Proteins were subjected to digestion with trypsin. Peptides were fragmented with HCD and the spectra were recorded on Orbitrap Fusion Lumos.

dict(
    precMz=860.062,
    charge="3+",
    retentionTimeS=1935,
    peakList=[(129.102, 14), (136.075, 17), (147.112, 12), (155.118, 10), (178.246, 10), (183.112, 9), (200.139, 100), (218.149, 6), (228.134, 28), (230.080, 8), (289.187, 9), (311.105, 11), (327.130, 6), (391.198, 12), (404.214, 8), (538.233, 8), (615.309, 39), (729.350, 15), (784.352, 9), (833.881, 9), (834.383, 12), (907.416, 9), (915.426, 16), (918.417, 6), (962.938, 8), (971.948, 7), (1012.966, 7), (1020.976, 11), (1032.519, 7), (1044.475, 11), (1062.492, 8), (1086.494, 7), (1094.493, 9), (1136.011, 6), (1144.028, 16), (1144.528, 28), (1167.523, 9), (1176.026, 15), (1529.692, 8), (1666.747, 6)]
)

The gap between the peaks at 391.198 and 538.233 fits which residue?
The spacing comes out at 147.035. That corresponds to methionine (M) with oxidation, residue mass 147.035.

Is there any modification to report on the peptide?
Yes, the peptide has oxidation on M4.

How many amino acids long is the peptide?
Its length is 21 residues.

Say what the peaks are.
147.112: y1 +K | 218.149: y2 +A | 289.187: y3 +A | 404.214: y4 +D | 615.309: y6 +PN | 729.350: y7 +N | 915.426: y8 +W | 1044.475: y9 +E | 1529.692: y13 | 1666.747: y14 +H | 833.881: y14^2 | 907.416: y15^2 +F | 1020.976: y17^2 +VQ | 1094.493: y18^2 +M[+15.9949] | 1176.026: y19^2 +Y | 784.352: y19^3 | 228.134: b2 +NI | 391.198: b3 +Y | 538.233: b4 +M[+15.9949] | 129.102: y1-H2O | 962.938: y16-NH3^2 | 1062.492: y18-CH4SO^2 | 1144.028: y19-CH4SO^2 | 1167.523: y19-NH3^2 | 200.139: a2 | 311.105: int YM[+15.9949] | 327.130: int PND | 136.075: imm. Y | 834.383: y14^2+i | 1144.528: y19-CH4SO^2+i

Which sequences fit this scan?
NIYM[+15.9949]VQFHNENKEWNPNDAAK
Match probability: 0.99